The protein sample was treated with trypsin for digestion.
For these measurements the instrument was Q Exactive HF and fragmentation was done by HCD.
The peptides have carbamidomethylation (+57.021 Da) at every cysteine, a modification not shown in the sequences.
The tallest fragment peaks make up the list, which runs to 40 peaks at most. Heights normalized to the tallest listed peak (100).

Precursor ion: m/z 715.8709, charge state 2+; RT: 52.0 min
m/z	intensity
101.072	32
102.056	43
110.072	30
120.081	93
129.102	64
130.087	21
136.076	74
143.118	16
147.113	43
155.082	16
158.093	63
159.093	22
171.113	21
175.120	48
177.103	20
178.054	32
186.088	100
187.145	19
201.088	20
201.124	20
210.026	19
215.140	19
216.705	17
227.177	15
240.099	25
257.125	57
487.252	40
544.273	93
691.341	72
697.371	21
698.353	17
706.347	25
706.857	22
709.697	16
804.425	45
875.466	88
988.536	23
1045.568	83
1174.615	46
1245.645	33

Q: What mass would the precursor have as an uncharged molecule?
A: Subtract 1.00728 from the m/z and multiply the result by 2: 1429.727 Da.

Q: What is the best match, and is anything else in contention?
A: NAAEGLALFGPQDK
Posterior probability: 99%
Not ruled out: none

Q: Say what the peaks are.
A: 147.113 is y1; 487.252 is y4; 544.273 is y5; 691.341 is y6; 804.425 is y7; 875.466 is y8; 1045.568 is y10; 1174.615 is y11; 1245.645 is y12; 186.088 is b2; 257.125 is b3; 129.102 is y1-H2O; 130.087 is y1-NH3; 240.099 is b3-NH3; 158.093 is a2; 706.857 is precursor-H2O++; 143.118 is GL-CO internal; 155.082 is GP internal; 171.113 is GL internal; 201.088 is AE internal; 101.072 is immonium Q; 102.056 is immonium E; 120.081 is immonium F

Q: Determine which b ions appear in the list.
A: b2 and b3.

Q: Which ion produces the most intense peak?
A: At m/z 186.088: b2, corresponding to the first 2 residues (NA), charge 1+.

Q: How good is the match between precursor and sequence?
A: Calculated m/z: 715.8673; error: +5.0 ppm.